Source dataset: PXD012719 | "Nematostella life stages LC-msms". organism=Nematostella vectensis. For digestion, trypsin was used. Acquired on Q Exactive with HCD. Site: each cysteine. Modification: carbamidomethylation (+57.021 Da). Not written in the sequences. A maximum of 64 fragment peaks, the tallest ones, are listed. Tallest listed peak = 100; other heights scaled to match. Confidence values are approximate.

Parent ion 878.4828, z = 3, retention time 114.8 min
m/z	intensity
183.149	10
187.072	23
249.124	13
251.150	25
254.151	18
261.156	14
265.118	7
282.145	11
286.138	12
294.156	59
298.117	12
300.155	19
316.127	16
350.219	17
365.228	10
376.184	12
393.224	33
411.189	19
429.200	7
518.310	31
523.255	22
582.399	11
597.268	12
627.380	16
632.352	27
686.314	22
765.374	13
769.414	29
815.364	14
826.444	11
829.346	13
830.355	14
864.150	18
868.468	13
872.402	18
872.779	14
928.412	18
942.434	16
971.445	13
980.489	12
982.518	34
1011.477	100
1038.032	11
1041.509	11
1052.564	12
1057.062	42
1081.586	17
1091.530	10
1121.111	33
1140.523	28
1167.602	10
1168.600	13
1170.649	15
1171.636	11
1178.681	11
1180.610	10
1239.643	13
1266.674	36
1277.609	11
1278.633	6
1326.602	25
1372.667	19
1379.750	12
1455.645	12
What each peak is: y(4)+ = 518.310 | y(5)+ = 632.352 | y(6)+ = 769.414 | y(7)+ = 868.468 | y(8)+ = 982.518 | y(9)+ = 1081.586 | y(11)+ = 1266.674 | y(12)+ = 1379.750 | y(19)++ = 1057.062 | y(20)++ = 1121.111 | y(21)++ = 1170.649 | b(2)+ = 294.156 | b(3)+ = 393.224 | b(21)++ = 1180.610 | b(21)-H2O++ = 1171.636 | a(3)+ = 365.228
Interpretation: [Carbamyl]-LHVKPSISTFTLGQVNVHNPFVR, moderate, 80%; or something unlisted, very low, 20%